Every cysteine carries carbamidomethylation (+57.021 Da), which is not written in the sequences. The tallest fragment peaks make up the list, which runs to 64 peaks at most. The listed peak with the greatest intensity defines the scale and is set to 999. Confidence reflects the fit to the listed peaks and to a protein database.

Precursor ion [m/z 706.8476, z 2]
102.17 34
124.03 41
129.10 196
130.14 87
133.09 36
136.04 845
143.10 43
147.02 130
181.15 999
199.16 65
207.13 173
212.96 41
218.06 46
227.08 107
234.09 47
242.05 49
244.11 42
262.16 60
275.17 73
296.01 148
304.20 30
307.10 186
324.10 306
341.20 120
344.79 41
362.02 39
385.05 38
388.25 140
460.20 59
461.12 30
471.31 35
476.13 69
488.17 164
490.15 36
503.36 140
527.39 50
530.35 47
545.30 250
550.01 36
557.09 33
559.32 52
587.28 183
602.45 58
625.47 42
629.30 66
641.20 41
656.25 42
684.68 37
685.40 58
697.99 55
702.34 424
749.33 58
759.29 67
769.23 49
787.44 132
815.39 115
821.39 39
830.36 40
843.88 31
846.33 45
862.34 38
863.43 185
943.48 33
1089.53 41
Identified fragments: y1 147.02, y2 275.17, y3 388.25, y4 503.36, y5 602.45, y6 749.33, y7 863.43, y9 1089.53, y9++ 545.30, b2 324.10, b4 550.01, y1-H2O 129.10, a2 296.01, p-H2O++ 697.99
Leading candidate: YCPENFVDIKK
Conf.: confident, 99%
Mods: only the fixed ones
Mass error: +0.0 ppm
Precursor neutral mass: 1411.681 Da

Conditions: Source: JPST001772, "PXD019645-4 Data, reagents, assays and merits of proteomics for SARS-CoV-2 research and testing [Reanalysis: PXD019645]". The protease here was trypsin. Instrument for these spectra: Orbitrap Fusion Lumos. Fragment m/z values are accurate only to about 0.5.